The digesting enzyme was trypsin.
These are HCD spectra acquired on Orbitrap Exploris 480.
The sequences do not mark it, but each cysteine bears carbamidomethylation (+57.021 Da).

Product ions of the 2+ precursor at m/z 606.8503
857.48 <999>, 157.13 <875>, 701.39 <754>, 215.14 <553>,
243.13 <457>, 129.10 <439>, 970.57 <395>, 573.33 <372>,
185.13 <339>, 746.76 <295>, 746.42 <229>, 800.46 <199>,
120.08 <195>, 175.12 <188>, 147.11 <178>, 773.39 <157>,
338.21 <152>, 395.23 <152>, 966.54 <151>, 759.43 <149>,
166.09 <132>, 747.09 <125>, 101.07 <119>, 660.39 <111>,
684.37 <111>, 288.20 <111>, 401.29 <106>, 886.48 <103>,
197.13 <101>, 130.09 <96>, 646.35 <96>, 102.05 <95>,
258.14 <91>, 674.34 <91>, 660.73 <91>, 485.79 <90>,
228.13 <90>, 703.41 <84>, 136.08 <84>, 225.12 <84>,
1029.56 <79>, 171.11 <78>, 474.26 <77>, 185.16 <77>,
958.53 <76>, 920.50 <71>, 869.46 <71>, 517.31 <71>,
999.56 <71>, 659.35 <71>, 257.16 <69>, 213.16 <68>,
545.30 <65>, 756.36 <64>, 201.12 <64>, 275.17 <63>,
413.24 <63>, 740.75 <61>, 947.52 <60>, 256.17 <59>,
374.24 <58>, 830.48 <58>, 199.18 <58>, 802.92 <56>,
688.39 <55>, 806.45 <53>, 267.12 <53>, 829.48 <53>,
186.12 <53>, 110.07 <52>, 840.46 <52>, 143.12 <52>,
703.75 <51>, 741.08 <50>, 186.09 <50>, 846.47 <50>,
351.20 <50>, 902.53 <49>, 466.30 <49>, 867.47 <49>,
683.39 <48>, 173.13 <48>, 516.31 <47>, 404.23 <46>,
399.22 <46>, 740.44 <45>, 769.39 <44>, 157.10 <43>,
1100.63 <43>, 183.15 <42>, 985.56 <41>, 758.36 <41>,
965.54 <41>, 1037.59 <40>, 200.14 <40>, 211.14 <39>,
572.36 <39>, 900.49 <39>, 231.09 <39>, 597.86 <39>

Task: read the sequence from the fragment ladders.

With m/z 606.8503 and charge 2+, the precursor has a neutral mass of 1211.686 Da.

y ions read from the C-terminal end; the starting point is water plus a proton (19.018):
y1 175.12: +156.10 = R
y2 288.20: +113.08 = L/I
y3 401.29: +113.09 = L/I
y4 516.31: +115.02 = D
y5 573.33: +57.02 = G
y6 701.39: +128.06 = Q
y7 800.46: +99.07 = V
y8 857.48: +57.02 = G
y9 970.57: +113.09 = L/I
Gap from the last y ion to MH+: 242.12 = a gap (could be E + L/I, or K + N, in either order)

b series, read from the N-terminus, starting from a proton (1.007):
b2 243.13: +242.12 = a gap (could be E + L/I, or K + N, in either order)
b4 413.24: +170.11 = a gap (could be A + V, or G + L/I, in either order)

Combined: [242.12 Da]LGVQGDLLR. These steps give only the mass of each gap. Mass does not tell L from I, so L stands for either.

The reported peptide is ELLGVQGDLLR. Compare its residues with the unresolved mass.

EL accounts for the 242.12 gap (calc. 242.127).
Total: 1211.687 Da calculated, 1211.686 Da from the precursor.

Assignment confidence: 99%
Matched peaks: immonium Q at 101.07; a1 at 102.05; GV-CO internal at 129.10; LG-CO internal at 143.12; GV internal at 157.10; LG internal at 171.11; y1 at 175.12; QG internal at 186.09; VQ-CO internal at 200.14; a2 at 215.14; b2-H2O at 225.12; VQ internal at 228.13; b2 at 243.13; y2 at 288.20; b3-H2O at 338.21; y6^2 at 351.20; b4-H2O at 395.23; GDLL internal at 399.22; y3 at 401.29; b4 at 413.24; y9^2 at 485.79; y4 at 516.31; y5 at 573.33; y6-H2O at 683.39; y6-NH3 at 684.37; y6 at 701.39; y7 at 800.46; y8-NH3 at 840.46; y8 at 857.48; y9 at 970.57
Likely co-fragmented peptide: TDGKENLLTSLEIASAR (3+, m/z 606.66): y4 at 404.23; y5 at 517.31; y6 at 646.35; b7 at 758.36; y8 at 846.47; y9 at 947.52